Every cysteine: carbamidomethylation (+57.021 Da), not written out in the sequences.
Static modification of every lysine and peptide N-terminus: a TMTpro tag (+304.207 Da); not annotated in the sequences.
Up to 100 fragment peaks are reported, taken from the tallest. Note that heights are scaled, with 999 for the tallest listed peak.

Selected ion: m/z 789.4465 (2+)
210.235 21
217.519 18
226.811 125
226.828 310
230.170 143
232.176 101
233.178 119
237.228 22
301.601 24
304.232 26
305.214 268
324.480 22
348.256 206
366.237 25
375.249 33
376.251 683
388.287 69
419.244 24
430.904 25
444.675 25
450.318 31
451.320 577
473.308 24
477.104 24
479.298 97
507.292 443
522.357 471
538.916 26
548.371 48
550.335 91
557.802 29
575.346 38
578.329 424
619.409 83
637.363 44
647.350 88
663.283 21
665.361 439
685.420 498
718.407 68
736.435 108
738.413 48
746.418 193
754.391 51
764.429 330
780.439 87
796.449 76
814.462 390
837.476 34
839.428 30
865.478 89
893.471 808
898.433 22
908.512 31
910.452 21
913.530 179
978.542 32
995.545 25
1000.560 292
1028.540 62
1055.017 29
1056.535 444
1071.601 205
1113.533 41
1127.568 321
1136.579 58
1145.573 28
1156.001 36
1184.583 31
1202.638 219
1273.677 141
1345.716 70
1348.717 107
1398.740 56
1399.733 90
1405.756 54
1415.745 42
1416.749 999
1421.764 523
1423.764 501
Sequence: AMASVEYAK [high, 99%]
Molecular formula: C58[13C]14H118N12[15N]4O20S | Monoisotopic mass: 1576.8780 Da | Mass error: +0.3 ppm | Share of listed intensity explained: 64% | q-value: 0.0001 | Protein match: Uncharacterized protein (Bd3119, Q6MIN4) | Position in protein: 341-349 | Organism: Bdellovibrio bacteriovorus | Observed mass: 1576.878 Da | Order taken from the database: none
Fragment assignments: {"893.47": "b6", "376.25": "b1", "451.32": "y1", "685.42": "y3", "522.36": "y2", "1056.54": "b7", "507.29": "b2", "665.36": "b4", "578.33": "b3", "814.46": "y4", "764.43": "b5", "1127.57": "b8", "1000.56": "y6", "305.21": "intact tag", "1202.64": "y8", "348.26": "a1", "1071.60": "y7", "746.42": "b5-18", "913.53": "y5", "736.44": "a5", "479.30": "a2", "550.34": "a3", "865.48": "a6", "647.35": "b4-18", "780.44": "precursor-18^2+", "796.45": "y4-18", "1028.54": "a7", "637.36": "a4"}

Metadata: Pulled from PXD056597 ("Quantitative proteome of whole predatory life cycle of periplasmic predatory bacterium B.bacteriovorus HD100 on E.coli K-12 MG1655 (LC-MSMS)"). The analysed material came from Bdellovibrio bacteriovorus HD100. Sample details: strain: HD100 and K-12 MG1655; material: cell pellet; genotype: wild type; medium: Ca/HEPES buffer. Enzyme: trypsin. For these measurements the instrument was Orbitrap Fusion Lumos.